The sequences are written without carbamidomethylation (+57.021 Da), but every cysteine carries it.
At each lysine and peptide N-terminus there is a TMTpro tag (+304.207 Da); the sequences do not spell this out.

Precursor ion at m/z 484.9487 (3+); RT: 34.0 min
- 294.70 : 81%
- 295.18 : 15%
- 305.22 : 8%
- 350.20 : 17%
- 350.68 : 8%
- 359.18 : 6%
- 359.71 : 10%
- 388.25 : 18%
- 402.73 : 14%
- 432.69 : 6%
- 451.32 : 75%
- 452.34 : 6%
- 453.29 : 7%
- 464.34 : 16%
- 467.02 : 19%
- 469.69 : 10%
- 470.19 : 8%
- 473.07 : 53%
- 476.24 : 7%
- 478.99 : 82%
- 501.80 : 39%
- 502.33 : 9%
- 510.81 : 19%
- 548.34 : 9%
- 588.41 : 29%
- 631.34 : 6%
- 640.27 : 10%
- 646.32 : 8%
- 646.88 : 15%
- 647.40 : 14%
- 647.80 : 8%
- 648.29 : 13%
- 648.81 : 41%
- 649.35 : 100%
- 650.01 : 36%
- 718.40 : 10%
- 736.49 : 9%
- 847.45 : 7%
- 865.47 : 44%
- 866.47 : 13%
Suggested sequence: AATTSEHK
Chance of being right: 99%
Calculated monoisotopic mass: 1451.8229 Da | Precursor mass error: +0.9 ppm | Intensity explained: 59% | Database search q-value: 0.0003 | Measured neutral mass: 1451.824 Da
Annotation: 294.70 -> y2++, 359.18 -> y3++, 402.73 -> y4++, 451.32 -> y1, 452.34 -> y1 isotope, 453.29 -> y5++, 478.99 -> precursor-H2O+++, 501.80 -> b7++, 548.34 -> b3, 588.41 -> y2, 631.34 -> b4-H2O, 649.35 -> b4, 718.40 -> b5-H2O, 736.49 -> b5, 847.45 -> b6-H2O, 865.47 -> b6, 866.47 -> b6 isotope

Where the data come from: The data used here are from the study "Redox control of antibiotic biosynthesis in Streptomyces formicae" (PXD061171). Organism(s): Streptomyces formicae. The sample: material: whole-cell biomass; medium: SFM agar; time: 5 days growth. Enzymatic digestion was performed using trypsin. Data were collected with CID fragmentation on Orbitrap Eclipse. Expect fragment mass errors of up to 0.5 m/z.